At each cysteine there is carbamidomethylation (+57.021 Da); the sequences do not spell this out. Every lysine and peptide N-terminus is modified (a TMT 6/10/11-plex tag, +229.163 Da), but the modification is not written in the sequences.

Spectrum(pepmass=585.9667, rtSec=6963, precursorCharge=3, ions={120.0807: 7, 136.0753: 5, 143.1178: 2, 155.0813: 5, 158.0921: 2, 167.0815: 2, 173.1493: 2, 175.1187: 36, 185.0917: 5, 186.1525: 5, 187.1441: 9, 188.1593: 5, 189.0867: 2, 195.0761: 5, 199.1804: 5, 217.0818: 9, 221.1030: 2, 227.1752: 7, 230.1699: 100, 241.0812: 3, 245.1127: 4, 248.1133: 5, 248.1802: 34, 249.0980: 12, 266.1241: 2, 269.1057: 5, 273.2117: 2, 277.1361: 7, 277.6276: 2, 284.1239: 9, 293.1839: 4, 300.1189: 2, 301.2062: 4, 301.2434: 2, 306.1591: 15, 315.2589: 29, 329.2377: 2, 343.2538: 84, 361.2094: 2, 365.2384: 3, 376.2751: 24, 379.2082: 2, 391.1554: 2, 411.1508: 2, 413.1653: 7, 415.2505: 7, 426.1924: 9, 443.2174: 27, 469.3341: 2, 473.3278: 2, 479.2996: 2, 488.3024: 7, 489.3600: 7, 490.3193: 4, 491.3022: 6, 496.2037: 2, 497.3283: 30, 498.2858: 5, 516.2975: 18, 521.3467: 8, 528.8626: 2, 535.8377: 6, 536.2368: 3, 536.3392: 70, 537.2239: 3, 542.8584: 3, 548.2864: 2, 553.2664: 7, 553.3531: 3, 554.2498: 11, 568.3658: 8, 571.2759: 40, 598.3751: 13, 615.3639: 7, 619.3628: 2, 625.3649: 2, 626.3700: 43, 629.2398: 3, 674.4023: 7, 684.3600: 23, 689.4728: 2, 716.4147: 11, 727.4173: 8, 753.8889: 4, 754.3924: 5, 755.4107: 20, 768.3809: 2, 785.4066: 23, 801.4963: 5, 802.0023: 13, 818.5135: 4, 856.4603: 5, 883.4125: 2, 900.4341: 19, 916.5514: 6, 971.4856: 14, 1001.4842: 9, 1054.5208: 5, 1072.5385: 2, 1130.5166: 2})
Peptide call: IPGEETDTIQHMR
Confidence in the match: secure
Formula: C71[13C]4H123N20[15N]O25S
Calculated monoisotopic mass: 1754.8824 Da
Mass error: -2.4 ppm
Bond coverage: 11 of 12
Species: Homo sapiens
Observed mass: 1754.878 Da
Stretches of unproven order: P2-G3
Interpreted peaks: 175.12 -> y1; 306.16 -> y2; 443.22 -> y3; 571.28 -> y4; 684.36 -> y5; 785.41 -> y6; 900.43 -> y7; 1001.48 -> y8; 1130.52 -> y9; 343.25 -> b1; 497.33 -> b3; 626.37 -> b4; 755.41 -> b5; 856.46 -> b6; 971.49 -> b7; 1072.54 -> b8; 158.09 -> y1-NH3; 426.19 -> y3-NH3; 553.27 -> y4-H2O; 554.25 -> y4-NH3; 277.63 -> y4-NH3^2; 768.38 -> y6-NH3; 883.41 -> y7-NH3; 1054.52 -> b8-H2O; 315.26 -> a1; 469.33 -> a3; 598.38 -> a4; 727.42 -> a5; 155.08 -> int. PG; 189.09 -> int. TD-CO; 217.08 -> int. TD; 266.12 -> int. QH; 269.11 -> int. HM; 284.12 -> int. PGE; 379.21 -> int. IQH; 413.17 -> int. PGEE; 629.24 -> int. PGEETD; 230.17 -> tag ion

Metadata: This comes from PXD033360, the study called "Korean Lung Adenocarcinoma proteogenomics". Organism of origin: Homo sapiens. Sample conditions: material: lung tissue; clinical group: never-smoker lung adenocarcinoma without EGFR or ALK alteration; extract: tryptic peptides, high-pH reversed-phase fraction, global proteome; fraction: 21. Peptides were produced with trypsin as the protease. Tandem mass spectra were obtained on Q Exactive by means of HCD fragmentation.